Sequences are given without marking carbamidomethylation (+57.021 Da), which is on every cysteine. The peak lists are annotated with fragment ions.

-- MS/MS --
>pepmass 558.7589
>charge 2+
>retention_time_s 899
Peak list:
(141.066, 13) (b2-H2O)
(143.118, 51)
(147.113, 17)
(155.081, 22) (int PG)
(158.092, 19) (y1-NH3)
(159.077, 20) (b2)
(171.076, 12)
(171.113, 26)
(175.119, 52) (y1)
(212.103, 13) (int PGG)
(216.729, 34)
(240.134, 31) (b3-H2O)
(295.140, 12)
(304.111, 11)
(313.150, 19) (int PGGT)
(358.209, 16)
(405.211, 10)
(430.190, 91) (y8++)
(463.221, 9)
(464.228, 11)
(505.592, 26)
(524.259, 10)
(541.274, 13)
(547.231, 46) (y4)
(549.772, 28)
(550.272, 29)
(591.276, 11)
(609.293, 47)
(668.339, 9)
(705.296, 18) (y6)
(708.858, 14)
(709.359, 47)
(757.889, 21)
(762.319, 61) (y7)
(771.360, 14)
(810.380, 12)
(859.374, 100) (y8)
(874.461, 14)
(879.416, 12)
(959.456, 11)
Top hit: GTVPGGTPCDR [near certain]
Mods: only the fixed ones; Formula: C44H73N15O17S; Backbone bonds with an ion: 6 of 10; Taxon: Bos taurus; Stretches of unproven order: G1-T2, G6-T7, P8-D10

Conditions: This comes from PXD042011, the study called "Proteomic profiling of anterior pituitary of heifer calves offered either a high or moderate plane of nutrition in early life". Material from Bos taurus was analysed. Sample details: material: anterior pituitary; time: 21 weeks of age. Proteins were cut into peptides with trypsin. The measurements used Q Exactive HF as the mass spectrometer and HCD for fragmentation.